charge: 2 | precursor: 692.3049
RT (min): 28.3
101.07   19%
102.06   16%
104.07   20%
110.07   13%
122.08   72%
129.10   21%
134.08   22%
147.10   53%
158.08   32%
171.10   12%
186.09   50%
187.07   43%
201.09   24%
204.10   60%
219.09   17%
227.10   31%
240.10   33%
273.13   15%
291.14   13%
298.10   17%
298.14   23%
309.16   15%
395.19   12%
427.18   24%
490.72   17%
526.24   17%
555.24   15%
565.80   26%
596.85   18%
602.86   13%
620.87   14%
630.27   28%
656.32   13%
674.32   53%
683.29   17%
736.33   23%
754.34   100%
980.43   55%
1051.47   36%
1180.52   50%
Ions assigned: {"204.10": "y2 +QG", "630.27": "y6", "395.19": "b4", "683.29": "b7 +NSS", "754.34": "b8 +A", "980.43": "b10 +PE", "1051.47": "b11 +A", "1180.52": "b12 +E", "186.09": "y2-H2O", "187.07": "y2-NH3", "736.33": "b8-H2O", "298.14": "internal PAE", "427.18": "internal PEAE", "555.24": "internal PEAEQ", "101.07": "Q immonium", "102.06": "E immonium"}
Assignment: PPAENSSAPEAEQG
Probability: 0.90
Modifications: none
Elemental formula: C56H86N16O25
Precursor mass error: +0.2 ppm
Species: Homo sapiens
Order taken from the database: P1-E4, N5-S7, P9-E10, Q13-G14

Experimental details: Origin (species): Homo sapiens. Undigested sample; no protease applied. Note that the data were acquired on Q Exactive with HCD fragmentation.